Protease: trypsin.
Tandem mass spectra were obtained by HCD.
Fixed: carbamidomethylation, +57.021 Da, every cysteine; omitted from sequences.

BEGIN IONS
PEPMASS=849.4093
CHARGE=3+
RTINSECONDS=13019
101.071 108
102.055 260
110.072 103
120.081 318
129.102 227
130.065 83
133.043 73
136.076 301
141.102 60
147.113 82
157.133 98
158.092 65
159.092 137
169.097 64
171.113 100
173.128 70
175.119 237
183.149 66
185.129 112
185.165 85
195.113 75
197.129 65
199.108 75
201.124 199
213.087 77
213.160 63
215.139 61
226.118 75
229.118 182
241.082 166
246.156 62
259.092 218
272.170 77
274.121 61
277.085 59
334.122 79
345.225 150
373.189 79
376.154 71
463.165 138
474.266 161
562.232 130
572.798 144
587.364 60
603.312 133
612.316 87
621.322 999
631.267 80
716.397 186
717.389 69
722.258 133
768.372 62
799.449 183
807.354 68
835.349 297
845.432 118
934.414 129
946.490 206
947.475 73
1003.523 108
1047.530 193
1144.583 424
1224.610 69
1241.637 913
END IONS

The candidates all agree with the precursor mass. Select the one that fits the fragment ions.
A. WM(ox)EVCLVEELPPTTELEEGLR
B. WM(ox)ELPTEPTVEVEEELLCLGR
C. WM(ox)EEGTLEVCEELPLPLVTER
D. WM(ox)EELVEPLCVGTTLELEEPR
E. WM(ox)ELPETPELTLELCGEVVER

A. Matches (b and y ions) = 18 for A, 4 for B, 3 for C, 6 for D and 3 for E.

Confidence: high
Peaks accounted for: y1 at 175.119 | y3 at 345.225 | y4 at 474.266 | y5 at 603.312 | y6 at 716.397 | y7 at 845.432 | y8 at 946.490 | y9 at 1047.530 | y10 at 1144.583 | y10^2 at 572.798 | y11 at 1241.637 | y11^2 at 621.322 | b2 at 334.122 | b3 at 463.165 | b4 at 562.232 | b5 at 722.258 | b6 at 835.349 | b7 at 934.414 | y1-NH3 at 158.092 | y11-NH3 at 1224.610 | y11-H2O^2 at 612.316 | a6 at 807.354 | internal GL at 171.113 | internal LV-CO at 185.165 | internal PP at 195.113 | internal PT at 199.108 | internal EV-CO at 201.124 | internal LV at 213.160 | internal EV at 229.118 | internal EE-H2O at 241.082 | internal EE at 259.092 | internal CL at 274.121 | internal M(ox)E at 277.085 | internal VCL at 373.189 | internal M(ox)EV at 376.154 | Imm-E at 102.055 | Imm-C(cam) at 133.043 | Imm-W at 159.092